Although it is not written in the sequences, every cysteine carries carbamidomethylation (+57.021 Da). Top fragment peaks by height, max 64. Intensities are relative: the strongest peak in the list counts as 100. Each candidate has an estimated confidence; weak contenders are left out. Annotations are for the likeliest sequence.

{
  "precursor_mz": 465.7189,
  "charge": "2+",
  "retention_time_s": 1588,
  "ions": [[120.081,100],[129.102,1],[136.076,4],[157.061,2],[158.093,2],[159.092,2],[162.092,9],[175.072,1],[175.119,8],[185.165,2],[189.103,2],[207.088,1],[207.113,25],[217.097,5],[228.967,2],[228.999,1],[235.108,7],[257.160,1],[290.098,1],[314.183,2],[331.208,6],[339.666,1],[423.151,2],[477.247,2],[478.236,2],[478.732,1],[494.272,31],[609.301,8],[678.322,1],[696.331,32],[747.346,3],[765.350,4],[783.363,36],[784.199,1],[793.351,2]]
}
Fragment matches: Imm-F (120.08); y7 (783.36); y6 (696.33); y4 (494.27); a2 (207.11); y1 (175.12); y5 (609.30); b2 (235.11); y3 (331.21); b2-H2O (217.10); Imm-Y (136.08); y7-H2O (765.35); y4-NH3 (477.25); y3-NH3 (314.18); SS-H2O internal (157.06); SDYG internal (423.15); y1-NH3 (158.09); y6-H2O (678.32); SS internal (175.07); y6-H2O++ (339.67); y2-NH3 (257.16); SSD internal (290.10)
Leading candidate: FSSDYGVR
ID confidence: very high
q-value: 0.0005
Precursor neutral mass: 929.423 Da
Residues the ladder does not order: G6-V7

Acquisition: Conditions of this sample: organism: Metallosphaera javensis; material: whole cells; treatment: none (host monoculture). Digestion protease: trypsin. Fragmentation was carried out by HCD, with Orbitrap Exploris 480 as the instrument.